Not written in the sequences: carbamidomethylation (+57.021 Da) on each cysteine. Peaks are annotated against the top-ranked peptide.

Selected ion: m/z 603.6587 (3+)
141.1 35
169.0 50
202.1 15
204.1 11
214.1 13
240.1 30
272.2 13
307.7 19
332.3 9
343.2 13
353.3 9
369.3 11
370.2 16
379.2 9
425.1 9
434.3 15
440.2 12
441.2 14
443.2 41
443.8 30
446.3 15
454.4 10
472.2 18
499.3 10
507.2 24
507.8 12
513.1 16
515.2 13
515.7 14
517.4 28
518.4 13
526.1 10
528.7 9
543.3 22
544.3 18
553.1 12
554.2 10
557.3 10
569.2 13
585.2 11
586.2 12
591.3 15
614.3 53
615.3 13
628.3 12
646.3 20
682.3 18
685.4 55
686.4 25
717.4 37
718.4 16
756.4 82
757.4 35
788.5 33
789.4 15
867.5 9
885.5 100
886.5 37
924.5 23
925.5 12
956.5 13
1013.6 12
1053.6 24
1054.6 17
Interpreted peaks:
- 204.1: y2+ +GK
- 332.3: y3+ +K
- 446.3: y5+ +GG
- 517.4: y6+ +A
- 646.3: y7+ +E
- 717.4: y8+ +A
- 788.5: y9+ +A
- 885.5: y10+ +P
- 443.2: y10++
- 956.5: y11+ +A
- 1053.6: y12+ +P
- 472.2: b6+
- 543.3: b7+ +A
- 272.2: b7++
- 614.3: b8+ +A
- 307.7: b8++
- 685.4: b9+ +A
- 343.2: b9++
- 756.4: b10+ +A
- 924.5: b12+ +PA
- 682.3: b17++
- 499.3: y6-H2O+
- 628.3: y7-H2O+
- 867.5: y10-H2O+
- 615.3: b8+ M+1
- 686.4: b9+ M+1
- 718.4: y8+ M+1
- 757.4: b10+ M+1
- 789.4: y9+ M+1
- 886.5: y10+ M+1
- 925.5: b12+ M+1
- 1054.6: y12+ M+1
Assignment: KSGGAAAAAAPAPAAEAGGKGK, 99%
Modifications: none; Chemical formula: C76H129N25O26; Calculated mass: 1807.9541 Da; Precursor error: +0.1 ppm; Share of listed intensity explained: 63%; Backbone bonds with an ion: 14 of 21; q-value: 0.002; Protein: Uncharacterized protein (CHLRE_06g273600v5, A8HVK4); Protein positions: 157-178; Species: Chlamydomonas reinhardtii; Observed mass: 1807.954 Da; Order not shown by the fragments: K1-A6, G21-K22

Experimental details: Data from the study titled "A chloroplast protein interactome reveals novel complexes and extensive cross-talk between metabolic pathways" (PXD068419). The sample under study is from Chlamydomonas reinhardtii. Cryo-ground cells, digitonin solubilization, anti-FLAG magnetic bead pull-down with 3xFLAG peptide elution, short SDS-PAGE, in-gel trypsin digestion; nanoLC C18 30-min gradient, Orbitrap Fusion Lumos DDA positive mode, HCD ion-trap MS2. Experimental condition: material: cells; genotype: expressing Venus-3xFLAG-tagged chloroplast protein; treatment: anti-FLAG affinity purification; medium: TP medium, air bubbling, 150 umol photons m-2 s-1 light; extract: FLAG pull-down eluate, in-gel tryptic digest. The sample was digested using trypsin. Analysis was carried out on Orbitrap Fusion Lumos. Expect fragment mass errors of up to 0.5 m/z.